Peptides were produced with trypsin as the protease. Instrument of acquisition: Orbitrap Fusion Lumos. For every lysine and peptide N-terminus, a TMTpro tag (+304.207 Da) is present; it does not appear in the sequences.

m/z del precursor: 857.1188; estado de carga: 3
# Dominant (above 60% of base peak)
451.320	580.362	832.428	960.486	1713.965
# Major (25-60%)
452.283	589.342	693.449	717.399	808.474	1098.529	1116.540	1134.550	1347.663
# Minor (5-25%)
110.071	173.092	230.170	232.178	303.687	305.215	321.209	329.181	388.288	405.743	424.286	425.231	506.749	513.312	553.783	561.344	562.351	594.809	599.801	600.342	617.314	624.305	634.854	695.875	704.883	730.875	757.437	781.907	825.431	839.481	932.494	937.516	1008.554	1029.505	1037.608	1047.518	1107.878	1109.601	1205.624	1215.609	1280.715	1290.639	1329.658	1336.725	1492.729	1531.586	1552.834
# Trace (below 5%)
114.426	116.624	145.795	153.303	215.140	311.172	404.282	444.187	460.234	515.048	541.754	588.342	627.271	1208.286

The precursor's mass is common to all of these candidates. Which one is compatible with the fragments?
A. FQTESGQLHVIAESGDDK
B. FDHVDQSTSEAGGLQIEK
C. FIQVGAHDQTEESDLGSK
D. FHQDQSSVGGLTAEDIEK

Answer: D, FHQDQSSVGGLTAEDIEK. b and y ions matched to peaks: 3 for A, 4 for B, 2 for C and 19 for D.

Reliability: 0.99
Explained peaks: 110.071 = immonium H, 173.092 = int TA, 215.140 = int LT, 305.215 = whole tag, 329.181 = int GGLT, 424.286 = a1, 451.320 = y1, 452.283 = b1, 561.344 = a2, 562.351 = y2-H2O, 580.362 = y2, 589.342 = b2, 617.314 = b8++, 693.449 = y3, 717.399 = b3, 730.875 = b11++, 808.474 = y4, 832.428 = b4, 932.494 = a5, 937.516 = y5, 960.486 = b5, 1008.554 = y6, 1029.505 = b6-H2O, 1047.518 = b6, 1109.601 = y7, 1116.540 = b7-H2O, 1134.550 = b7, 1215.609 = b8-H2O, 1290.639 = b9, 1329.658 = b10-H2O, 1336.725 = y10, 1347.663 = b10